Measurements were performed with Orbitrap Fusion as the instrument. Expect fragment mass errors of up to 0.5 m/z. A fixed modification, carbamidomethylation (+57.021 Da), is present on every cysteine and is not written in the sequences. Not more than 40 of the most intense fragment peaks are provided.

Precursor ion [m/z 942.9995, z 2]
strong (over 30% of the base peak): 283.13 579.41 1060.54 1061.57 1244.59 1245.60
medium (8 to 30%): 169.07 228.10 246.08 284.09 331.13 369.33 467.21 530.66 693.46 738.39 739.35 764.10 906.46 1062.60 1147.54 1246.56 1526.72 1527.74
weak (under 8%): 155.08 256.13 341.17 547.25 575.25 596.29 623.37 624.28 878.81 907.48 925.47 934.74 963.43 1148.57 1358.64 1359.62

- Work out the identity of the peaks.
  155.08 -> y1; 228.10 -> b3-H2O; 246.08 -> b3; 331.13 -> a4; 530.66 -> y11++; 738.39 -> y7 or b8; 764.10 -> y16++; 906.46 -> y9; 907.48 -> y9 isotope; 934.74 -> parent-NH3++; 963.43 -> y10; 1060.54 -> y11; 1061.57 -> y11 isotope; 1147.54 -> y12 or b13; 1244.59 -> y13; 1245.60 -> y13 isotope; 1358.64 -> y14; 1359.62 -> y14 isotope; 1526.72 -> y16

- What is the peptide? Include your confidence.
    TSGLPANPSPGPAPQATSVK(+8) (confidence 99%)

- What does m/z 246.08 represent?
  Peak at m/z 246.08, assigned b3: the first 3 residues (TSG), charge 1+.

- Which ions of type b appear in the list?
  b3.

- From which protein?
  KAT8 regulatory NSL complex subunit 3 (KANSL3, Q9P2N6), residues 765 to 784.

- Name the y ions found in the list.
  y1, y9, y10, y11, y13, y14 and y16.